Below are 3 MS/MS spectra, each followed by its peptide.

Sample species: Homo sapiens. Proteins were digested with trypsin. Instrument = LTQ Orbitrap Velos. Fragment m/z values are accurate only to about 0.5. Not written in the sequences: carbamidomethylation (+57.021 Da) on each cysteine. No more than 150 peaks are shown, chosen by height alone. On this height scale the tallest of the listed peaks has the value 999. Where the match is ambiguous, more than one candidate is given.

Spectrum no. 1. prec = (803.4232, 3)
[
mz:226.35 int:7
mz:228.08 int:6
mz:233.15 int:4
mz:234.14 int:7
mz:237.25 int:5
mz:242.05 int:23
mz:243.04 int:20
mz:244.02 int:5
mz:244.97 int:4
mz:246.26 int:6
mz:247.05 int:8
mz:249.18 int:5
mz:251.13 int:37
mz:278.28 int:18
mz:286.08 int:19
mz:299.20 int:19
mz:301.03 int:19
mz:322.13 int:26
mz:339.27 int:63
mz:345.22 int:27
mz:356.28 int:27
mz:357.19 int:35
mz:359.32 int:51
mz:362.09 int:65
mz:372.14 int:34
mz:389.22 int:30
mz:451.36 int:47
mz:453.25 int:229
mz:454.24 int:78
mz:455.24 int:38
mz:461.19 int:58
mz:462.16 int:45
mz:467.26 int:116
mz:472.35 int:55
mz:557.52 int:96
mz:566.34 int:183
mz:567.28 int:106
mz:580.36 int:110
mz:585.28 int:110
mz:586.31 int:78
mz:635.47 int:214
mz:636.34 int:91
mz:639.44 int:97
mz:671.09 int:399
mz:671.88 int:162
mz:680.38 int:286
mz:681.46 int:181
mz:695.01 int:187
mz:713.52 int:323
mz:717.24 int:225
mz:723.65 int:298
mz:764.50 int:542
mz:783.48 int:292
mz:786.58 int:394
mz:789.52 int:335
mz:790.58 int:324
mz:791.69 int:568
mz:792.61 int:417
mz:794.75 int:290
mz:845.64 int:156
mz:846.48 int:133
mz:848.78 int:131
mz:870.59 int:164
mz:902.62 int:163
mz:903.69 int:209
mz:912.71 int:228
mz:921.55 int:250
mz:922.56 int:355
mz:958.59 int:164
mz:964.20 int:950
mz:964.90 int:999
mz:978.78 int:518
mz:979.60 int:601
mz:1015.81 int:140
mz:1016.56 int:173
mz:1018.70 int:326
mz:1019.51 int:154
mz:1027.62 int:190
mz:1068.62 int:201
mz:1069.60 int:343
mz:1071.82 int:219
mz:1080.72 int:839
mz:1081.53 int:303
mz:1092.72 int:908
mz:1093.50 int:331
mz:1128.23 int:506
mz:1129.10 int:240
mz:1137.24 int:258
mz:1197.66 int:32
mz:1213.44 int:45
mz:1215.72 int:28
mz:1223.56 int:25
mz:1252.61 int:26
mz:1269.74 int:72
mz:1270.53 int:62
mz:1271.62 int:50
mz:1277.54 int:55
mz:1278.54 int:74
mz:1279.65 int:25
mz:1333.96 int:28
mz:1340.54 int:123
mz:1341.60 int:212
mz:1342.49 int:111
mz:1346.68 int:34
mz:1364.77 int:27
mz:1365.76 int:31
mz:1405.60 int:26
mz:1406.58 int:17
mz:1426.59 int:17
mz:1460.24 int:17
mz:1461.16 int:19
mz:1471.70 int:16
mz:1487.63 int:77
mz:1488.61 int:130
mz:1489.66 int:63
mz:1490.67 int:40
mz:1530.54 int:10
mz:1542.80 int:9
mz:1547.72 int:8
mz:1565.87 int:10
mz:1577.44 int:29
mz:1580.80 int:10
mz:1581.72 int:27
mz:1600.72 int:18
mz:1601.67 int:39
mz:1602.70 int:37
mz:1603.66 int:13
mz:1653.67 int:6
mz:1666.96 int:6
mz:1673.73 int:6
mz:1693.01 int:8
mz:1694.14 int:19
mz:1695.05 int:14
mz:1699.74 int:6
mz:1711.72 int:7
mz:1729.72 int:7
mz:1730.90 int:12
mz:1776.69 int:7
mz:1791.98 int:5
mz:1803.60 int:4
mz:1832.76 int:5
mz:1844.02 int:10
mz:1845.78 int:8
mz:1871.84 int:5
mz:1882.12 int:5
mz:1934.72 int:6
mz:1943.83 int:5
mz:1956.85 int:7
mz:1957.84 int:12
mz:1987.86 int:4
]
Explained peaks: 339.27 y3; 453.25 y4; 566.34 y5; 680.38 y6; 921.55 y8; 461.19 y8++; 1068.62 y9; 848.78 y15++; 912.71 y16++; 242.05 b3; 357.19 b4; 472.35 b5; 585.28 b6; 713.52 b7; 1027.62 b10; 1269.74 b12; 1340.54 b13; 671.09 b13++; 1487.63 b14; 978.78 b18++; 322.13 y3-NH3; 1364.77 y12-NH3; 1252.61 b12-NH3; 903.69 y16-H2O++ or y8-H2O
Best match: GAIDDLQQGELEAFIQNLNLAK[Label:13C(6)15N(2)] 99%
Bonds covered: 13 of 21; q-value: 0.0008; Residues the ladder does not order: G1-I3, Q8-E10, L11-E12, I15-Q16, L20-K22

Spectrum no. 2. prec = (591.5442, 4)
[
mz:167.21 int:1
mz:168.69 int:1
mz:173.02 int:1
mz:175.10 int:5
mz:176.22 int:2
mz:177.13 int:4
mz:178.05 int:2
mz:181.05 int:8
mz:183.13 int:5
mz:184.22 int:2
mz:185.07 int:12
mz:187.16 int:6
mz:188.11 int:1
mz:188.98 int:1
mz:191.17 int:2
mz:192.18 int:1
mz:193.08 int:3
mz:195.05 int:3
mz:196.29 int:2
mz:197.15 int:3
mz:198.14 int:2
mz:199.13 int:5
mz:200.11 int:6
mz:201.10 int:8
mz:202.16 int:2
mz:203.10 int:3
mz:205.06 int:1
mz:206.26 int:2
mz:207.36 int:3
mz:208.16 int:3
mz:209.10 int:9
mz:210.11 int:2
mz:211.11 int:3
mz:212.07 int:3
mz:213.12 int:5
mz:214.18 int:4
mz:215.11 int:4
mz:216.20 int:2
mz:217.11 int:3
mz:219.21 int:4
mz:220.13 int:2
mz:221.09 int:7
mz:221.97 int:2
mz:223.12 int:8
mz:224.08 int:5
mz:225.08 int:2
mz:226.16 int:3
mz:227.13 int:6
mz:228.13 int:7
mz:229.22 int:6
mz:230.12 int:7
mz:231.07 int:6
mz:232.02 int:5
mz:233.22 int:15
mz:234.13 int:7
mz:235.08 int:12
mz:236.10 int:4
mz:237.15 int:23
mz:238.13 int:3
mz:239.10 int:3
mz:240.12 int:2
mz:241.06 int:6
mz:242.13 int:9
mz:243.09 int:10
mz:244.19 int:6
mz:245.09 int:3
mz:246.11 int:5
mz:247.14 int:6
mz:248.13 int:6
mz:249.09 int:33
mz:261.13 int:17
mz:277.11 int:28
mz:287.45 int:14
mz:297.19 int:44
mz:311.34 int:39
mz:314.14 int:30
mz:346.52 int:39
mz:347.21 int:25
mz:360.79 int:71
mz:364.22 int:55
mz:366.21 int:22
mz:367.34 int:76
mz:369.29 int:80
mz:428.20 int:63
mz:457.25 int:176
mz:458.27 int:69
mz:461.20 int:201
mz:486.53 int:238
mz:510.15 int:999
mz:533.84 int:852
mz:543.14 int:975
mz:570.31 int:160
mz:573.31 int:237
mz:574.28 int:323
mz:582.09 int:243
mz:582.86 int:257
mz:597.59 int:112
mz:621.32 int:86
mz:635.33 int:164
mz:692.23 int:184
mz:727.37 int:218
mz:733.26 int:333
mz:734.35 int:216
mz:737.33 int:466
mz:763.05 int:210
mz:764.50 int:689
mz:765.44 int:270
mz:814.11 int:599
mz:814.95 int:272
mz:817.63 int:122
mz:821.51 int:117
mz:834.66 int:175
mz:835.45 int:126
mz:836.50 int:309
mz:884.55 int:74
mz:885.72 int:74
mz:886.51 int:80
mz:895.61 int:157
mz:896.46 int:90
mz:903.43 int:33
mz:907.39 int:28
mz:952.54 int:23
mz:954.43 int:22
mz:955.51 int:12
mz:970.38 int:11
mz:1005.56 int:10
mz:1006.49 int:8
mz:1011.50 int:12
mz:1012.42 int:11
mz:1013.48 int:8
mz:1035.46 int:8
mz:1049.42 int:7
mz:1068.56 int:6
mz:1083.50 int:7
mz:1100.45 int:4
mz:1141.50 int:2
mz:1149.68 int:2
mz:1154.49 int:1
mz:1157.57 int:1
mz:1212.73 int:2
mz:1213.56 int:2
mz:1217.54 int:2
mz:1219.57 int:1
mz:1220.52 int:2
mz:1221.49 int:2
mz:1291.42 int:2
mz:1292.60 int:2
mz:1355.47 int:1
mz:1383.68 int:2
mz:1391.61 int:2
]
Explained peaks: 314.14 y2; 461.20 y3; 574.28 y4; 737.33 y5; 369.29 y5++; 907.39 y7; 763.05 y13++; 237.15 b2; 366.21 b3; 692.23 b6; 346.52 b6++; 486.53 b13+++; 764.50 b14++; 510.15 b14+++; 814.11 b15++; 543.14 b15+++; 895.61 b16++; 597.59 b16+++; 727.37 b19+++; 836.50 y6 or y14++
Best match: HVEVQVFGDHHGNAVYLFER[Label:13C(6)15N(4)] 99%
Bonds covered: 11 of 19; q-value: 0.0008; Residues the ladder does not order: H1-V2, V4-V6, G8-N13

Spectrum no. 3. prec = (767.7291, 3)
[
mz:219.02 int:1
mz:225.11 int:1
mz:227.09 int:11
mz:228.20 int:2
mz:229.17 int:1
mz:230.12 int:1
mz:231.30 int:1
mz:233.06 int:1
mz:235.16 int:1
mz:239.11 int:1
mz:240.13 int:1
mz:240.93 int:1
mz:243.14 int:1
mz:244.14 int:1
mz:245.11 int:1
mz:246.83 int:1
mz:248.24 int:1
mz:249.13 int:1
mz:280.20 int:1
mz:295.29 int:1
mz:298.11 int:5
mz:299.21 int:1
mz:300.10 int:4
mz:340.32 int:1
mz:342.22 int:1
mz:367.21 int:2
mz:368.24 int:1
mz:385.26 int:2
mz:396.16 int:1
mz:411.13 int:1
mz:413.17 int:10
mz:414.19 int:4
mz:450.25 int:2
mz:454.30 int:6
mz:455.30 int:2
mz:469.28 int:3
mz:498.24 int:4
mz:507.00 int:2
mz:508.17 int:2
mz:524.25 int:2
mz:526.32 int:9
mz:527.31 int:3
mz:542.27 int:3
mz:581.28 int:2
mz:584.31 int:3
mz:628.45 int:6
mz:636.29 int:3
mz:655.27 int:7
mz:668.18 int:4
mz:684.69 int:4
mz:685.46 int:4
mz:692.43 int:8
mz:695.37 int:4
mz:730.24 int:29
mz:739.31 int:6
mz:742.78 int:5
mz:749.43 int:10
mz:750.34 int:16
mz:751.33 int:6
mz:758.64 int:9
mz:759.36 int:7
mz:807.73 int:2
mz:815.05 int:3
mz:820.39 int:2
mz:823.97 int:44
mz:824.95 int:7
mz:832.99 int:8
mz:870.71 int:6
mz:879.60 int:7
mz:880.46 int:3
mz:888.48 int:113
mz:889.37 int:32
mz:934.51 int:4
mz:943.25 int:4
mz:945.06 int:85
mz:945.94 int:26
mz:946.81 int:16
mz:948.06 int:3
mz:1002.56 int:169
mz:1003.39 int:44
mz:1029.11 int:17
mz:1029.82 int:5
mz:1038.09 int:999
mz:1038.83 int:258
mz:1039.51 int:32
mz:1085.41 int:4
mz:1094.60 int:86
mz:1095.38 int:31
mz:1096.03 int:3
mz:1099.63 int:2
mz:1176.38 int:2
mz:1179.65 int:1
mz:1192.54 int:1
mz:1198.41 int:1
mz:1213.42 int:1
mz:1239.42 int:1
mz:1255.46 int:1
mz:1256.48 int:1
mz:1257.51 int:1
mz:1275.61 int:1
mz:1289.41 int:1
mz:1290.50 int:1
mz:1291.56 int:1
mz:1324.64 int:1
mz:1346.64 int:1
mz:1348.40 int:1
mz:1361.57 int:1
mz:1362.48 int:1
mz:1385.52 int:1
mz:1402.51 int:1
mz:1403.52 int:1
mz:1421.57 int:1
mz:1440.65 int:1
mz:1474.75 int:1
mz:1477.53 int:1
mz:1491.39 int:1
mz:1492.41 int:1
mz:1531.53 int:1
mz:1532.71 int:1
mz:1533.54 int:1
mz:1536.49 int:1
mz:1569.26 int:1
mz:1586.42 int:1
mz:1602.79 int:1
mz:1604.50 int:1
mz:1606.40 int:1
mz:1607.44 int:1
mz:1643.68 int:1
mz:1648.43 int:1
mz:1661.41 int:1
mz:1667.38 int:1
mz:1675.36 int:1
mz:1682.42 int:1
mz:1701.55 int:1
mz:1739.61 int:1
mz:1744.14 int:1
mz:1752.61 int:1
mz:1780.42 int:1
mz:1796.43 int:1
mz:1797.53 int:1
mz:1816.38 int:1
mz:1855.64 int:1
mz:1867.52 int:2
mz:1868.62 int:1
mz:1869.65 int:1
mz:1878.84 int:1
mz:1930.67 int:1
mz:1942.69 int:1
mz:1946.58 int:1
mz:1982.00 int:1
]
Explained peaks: 823.97 y13++; 888.48 y14++; 945.06 y15++; 1002.56 y16++; 1038.09 y17++; 1094.60 y18++; 730.24 y18+++; 1038.83 b17-H2O++ or b17-NH3++
Best match: ILADLEDYLNELWEDK[Label:2H(4)]EGK[Label:2H(4)] 90%
Bonds covered: 6 of 18; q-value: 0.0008; Residues the ladder does not order: D7-K19